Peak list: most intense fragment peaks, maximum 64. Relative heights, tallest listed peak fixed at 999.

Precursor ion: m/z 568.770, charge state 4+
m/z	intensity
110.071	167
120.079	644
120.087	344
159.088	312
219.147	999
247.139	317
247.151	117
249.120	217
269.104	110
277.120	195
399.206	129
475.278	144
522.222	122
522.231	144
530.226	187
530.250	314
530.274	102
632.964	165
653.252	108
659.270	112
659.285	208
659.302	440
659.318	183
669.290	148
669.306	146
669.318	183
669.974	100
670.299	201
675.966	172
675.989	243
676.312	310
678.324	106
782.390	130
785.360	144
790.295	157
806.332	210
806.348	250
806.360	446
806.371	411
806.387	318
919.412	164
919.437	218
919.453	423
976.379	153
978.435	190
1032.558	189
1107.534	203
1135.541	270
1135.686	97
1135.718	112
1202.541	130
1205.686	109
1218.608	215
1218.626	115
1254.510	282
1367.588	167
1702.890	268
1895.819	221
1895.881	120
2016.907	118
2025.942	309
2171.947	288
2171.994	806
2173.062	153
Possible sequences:
1) VFESWMHHWLLFEMSRH [99%]
Matched intensity: 37%
Protein: HLA class II histocompatibility antigen gamma chain (CD74, P04233)
Annotation: imm(H) = 110.071 | imm(F) = 120.079 | a2 = 219.147 | b2 = 247.139 | y3 = 399.206 | y4 = 530.250 | y14(3+) = 632.964 | y5 = 659.285 | y10-H2O(2+) = 669.318 | y15(3+) = 675.989 | y15(3+)+i = 676.312 | y10(2+) = 678.324 | y6 = 806.360 | y7 = 919.453 | y8 = 1032.558 | y9 = 1218.608 | y15 = 2025.942 | y16 = 2173.062

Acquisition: The sample originates from Homo sapiens. The sample: run type: fraction series; strain: IHW09013; material: HLA-homozygous B lymphoblastoid cells; medium: RPMI with 15% fetal bovine serum and sodium pyruvate; extract: HLA-DQ-bound peptides (SPVL3 antibody affinity eluate); fraction: RP-HPLC fraction 27. No digest: the peptides were measured without adding a protease. The mass spectrometer was TripleTOF 5600.